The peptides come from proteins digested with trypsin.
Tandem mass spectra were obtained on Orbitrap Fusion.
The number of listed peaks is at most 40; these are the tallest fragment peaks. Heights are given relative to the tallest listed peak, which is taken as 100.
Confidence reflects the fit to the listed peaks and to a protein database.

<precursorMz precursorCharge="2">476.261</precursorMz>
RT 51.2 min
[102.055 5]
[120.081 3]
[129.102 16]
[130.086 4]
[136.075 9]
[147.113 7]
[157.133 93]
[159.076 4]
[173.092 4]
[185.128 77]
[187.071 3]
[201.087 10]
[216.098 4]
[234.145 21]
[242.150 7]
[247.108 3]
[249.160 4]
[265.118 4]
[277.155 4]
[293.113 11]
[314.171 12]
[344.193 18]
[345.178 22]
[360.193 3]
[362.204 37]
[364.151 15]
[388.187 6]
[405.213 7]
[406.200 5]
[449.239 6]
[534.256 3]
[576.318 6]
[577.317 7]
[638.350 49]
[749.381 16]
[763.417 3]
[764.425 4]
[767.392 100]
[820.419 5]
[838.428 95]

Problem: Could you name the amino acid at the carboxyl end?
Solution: That is lysine (K).

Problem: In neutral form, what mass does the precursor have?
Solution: Computed: 950.507 Da. Method: (m/z − 1.00728) × 2.

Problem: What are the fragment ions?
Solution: 102.055 = imm(E) | 129.102 = y1-H2O | 130.086 = y1-NH3 | 136.075 = imm(Y) | 147.113 = y1 | 157.133 = a2 | 173.092 = AE-CO internal | 185.128 = b2 | 201.087 = AE internal | 216.098 = QS internal | 234.145 = y2 | 242.150 = IQ internal | 249.160 = YI-CO internal | 265.118 = EY-CO internal | 277.155 = YI internal | 293.113 = EY internal | 314.171 = b3 | 344.193 = y3-H2O | 345.178 = y3-NH3 | 362.204 = y3 | 364.151 = AEY internal | 388.187 = EYI-H2O internal | 405.213 = YIQ internal | 406.200 = EYI internal | 534.256 = EYIQ internal | 638.350 = y5 | 749.381 = y6-H2O | 767.392 = y6 | 820.419 = y7-H2O | 838.428 = y7

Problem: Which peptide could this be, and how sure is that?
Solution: IAEYIQSK 99%

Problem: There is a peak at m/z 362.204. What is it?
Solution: The peak at m/z 362.204 is assigned to y3, which represents the last 3 residues (QSK), charge 1+.

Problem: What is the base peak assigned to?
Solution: Ion y6 is the peak at m/z 767.392: the last 6 residues (EYIQSK), charge 1+.